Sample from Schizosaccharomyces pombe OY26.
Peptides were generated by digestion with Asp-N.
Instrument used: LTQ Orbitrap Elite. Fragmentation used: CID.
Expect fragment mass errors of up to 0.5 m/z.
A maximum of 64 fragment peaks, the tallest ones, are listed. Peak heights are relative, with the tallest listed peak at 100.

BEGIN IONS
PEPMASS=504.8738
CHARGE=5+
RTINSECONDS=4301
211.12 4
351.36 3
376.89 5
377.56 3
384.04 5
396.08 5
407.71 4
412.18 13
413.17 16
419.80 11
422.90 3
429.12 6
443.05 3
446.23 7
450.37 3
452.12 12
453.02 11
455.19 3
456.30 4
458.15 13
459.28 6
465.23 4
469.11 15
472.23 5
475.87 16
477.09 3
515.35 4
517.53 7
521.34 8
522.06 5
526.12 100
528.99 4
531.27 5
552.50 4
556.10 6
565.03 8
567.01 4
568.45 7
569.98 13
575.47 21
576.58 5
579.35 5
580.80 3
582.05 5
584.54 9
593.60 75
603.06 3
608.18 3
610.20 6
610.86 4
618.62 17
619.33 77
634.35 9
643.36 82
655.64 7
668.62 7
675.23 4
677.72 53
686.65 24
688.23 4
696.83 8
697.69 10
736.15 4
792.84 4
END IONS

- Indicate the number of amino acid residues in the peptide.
  A total of 23 residues.

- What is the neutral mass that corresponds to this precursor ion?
  From (m/z − 1.00728) × 5 we get 2519.333 Da.

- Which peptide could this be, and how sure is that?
  DTKRRGIDVSGVSVNLSQMMKAK (99%)

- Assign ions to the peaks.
  y5 = 608.18; y7 2+ +SQ = 412.18; y9 2+ +NL = 526.12; y10 2+ +V = 575.47; y11 3+ +S = 413.17; y13 2+ +GV = 696.83; b10 2+ = 565.03; b11 2+ +G = 593.60; b13 2+ +VS = 686.65; b13 3+ = 458.15; b11-H2O 2+ = 584.54; b13-H2O 2+ or b13-NH3 2+ = 677.72

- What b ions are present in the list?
  b10, b11 and b13.